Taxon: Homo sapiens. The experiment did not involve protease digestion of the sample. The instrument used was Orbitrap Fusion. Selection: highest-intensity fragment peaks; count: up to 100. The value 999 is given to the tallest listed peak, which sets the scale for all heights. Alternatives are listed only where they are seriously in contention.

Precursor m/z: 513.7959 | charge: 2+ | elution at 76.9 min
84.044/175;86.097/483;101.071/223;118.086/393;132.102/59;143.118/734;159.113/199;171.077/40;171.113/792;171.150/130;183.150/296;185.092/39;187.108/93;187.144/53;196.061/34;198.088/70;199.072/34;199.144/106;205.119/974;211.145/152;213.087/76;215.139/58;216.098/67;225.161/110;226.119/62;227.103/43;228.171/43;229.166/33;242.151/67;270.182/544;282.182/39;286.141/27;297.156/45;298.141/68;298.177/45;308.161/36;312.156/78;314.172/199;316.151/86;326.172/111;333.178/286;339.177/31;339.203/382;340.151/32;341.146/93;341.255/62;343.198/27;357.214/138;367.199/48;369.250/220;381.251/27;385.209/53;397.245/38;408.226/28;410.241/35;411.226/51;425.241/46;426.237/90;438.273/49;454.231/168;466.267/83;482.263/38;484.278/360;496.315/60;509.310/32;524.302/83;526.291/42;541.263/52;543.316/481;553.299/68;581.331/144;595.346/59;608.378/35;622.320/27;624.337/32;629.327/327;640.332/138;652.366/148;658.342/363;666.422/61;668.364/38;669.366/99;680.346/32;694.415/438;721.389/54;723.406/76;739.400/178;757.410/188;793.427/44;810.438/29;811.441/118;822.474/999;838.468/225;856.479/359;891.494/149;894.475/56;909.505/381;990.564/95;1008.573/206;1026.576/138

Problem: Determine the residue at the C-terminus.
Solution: V, valine.

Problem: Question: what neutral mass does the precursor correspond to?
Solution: The calculation (m/z − 1.00728) × 2 returns 1025.577 Da.

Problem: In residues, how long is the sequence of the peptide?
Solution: 10 residues.

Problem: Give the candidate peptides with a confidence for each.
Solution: AVVVDPIQSV (prob. 99%)

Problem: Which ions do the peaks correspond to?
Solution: 118.086 y1 +V, 205.119 y2 +S, 333.178 y3 +Q, 543.316 y5 +PI, 658.342 y6 +D, 757.410 y7 +V, 856.479 y8 +V, 171.113 b2 +AV, 270.182 b3 +V, 369.250 b4 +V, 484.278 b5 +D, 581.331 b6 +P, 694.415 b7 +I, 822.474 b8 +Q, 909.505 b9 +S, 187.108 y2-H2O, 316.151 y3-NH3, 526.291 y5-NH3, 640.332 y6-H2O, 739.400 y7-H2O, 838.468 y8-H2O, 466.267 b5-H2O, 891.494 b9-H2O, 143.118 a2, 341.255 a4, 666.422 a7, 171.150 int VV-CO, 183.150 int PI-CO, 185.092 int DP-CO, 198.088 int QS-H2O, 199.144 int VV, 211.145 int PI, 213.087 int DP, 216.098 int QS, 242.151 int IQ, 312.156 int VDP, 314.172 int VVD, 326.172 int DPI, 339.203 int PIQ, 411.226 int VVDP, 425.241 int VDPI, 426.237 int PIQS, 454.231 int DPIQ, 84.044 imm Q-NH3, 86.097 imm L/I, 101.071 imm Q